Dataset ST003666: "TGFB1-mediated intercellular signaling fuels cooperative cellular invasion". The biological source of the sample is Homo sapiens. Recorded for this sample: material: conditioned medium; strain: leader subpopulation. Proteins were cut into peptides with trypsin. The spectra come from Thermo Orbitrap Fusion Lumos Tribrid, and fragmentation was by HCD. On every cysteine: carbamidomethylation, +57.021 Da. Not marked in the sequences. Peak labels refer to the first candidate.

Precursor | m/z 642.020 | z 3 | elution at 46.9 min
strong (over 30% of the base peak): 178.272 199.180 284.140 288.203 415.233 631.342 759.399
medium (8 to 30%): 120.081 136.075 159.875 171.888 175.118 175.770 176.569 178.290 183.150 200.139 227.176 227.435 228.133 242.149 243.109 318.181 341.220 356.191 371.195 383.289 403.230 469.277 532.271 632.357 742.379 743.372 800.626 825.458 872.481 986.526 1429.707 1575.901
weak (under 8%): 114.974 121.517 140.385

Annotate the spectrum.
y(1) 175.118
a(2) 199.180
internal IN-28 200.139
b(2) 227.176
internal IN 228.133
internal QI 242.149
internal NQ 243.109
y(2) 288.203
b(3) 341.220
internal INQ 356.191
y(6)-18(2+) 371.195
y(3) 403.230
b(4) 469.277
y(4) 532.271
y(5) 631.342
y(6)-17 742.379
y(6) 759.399
b(7) 825.458
y(7) 872.481
y(8) 986.526

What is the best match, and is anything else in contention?
LINQIENLNIQVEDIR [99%]

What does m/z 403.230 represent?
The m/z 403.230 peak is y(3), meaning the last 3 residues (DIR), charge 1+.

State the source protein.
Lysyl oxidase homolog 2 (LOXL2, Q9Y4K0), residues 172 to 187.

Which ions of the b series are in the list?
b2, b3, b4 and b7.

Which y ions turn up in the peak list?
y1, y2, y3, y4, y5, y6, y7 and y8.